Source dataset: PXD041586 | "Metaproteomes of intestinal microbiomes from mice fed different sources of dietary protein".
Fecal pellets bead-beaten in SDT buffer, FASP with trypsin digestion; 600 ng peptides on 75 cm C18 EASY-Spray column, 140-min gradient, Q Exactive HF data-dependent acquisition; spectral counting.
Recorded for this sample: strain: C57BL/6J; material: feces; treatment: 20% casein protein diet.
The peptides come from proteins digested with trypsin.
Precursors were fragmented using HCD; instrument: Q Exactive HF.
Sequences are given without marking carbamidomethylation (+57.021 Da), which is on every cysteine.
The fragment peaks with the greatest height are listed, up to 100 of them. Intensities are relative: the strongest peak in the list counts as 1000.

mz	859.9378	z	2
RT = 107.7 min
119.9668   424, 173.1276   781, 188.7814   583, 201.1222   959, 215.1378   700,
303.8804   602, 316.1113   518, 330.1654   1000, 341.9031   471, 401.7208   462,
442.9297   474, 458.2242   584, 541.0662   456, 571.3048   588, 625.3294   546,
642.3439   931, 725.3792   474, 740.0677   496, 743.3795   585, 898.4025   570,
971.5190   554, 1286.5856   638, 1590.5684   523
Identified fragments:
- internal IS-CO, 173.1276
- internal IS, 201.1222
- b(2), 215.1378
- internal GEE, 316.1113
- b(3), 330.1654
- internal TDLQ, 458.2242
- b(5), 571.3048
- b(6)-NH3, 625.3294
- b(6), 642.3439
- b(7)-H2O, 725.3792
- b(7), 743.3795
- b(9), 971.5190
- b(12), 1286.5856
Leading candidate: ITDLQATLDGEEISLT (prob. 85%)
Theoretical neutral mass: 1717.8622 Da
Share of listed intensity explained: 64%
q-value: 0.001
Measured neutral mass: 1717.861 Da
Order not shown by the fragments: I1-T2, L4-Q5, L8-D9, G10-E12, I13-T16